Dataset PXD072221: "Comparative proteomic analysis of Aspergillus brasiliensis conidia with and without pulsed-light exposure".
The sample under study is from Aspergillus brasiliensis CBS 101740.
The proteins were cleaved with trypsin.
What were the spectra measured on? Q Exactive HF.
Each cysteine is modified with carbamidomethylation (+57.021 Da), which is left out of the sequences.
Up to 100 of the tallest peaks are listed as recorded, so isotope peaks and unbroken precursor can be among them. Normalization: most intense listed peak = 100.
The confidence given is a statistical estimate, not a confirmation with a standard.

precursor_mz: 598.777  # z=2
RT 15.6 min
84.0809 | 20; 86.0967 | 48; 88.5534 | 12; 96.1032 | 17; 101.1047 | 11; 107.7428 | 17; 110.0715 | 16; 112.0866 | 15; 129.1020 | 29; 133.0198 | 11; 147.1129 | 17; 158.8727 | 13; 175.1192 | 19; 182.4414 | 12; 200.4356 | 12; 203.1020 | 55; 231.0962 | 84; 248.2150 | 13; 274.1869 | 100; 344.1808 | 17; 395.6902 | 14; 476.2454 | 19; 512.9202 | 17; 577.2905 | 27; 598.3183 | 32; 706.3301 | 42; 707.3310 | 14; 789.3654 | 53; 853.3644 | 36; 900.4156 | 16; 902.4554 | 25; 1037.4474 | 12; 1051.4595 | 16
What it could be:
1. TEIM[+15.9949]ETSDVR	0.99
Elemental formula: C47H81N13O21S; Share of listed intensity explained: 64%; Backbone bonds with an ion: 7 of 9; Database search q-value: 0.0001; Source protein: Fatty acid synthase subunit alpha (ASPBRDRAFT_205359, A0A1L9UUG5); Position in protein: 920-929; Taxon: Aspergillus brasiliensis; Order taken from the database: T1-E2, S7-D8
Annotation:
86.0967	imm(L/I)
112.0866	imm(R-NH3)
175.1192	y1
203.1020	a2
231.0962	b2
274.1869	y2
344.1808	b3
476.2454	y4
577.2905	y5
706.3301	y6
707.3310	y6 M+1
789.3654	y7-CH4SO
853.3644	y7
902.4554	y8-CH4SO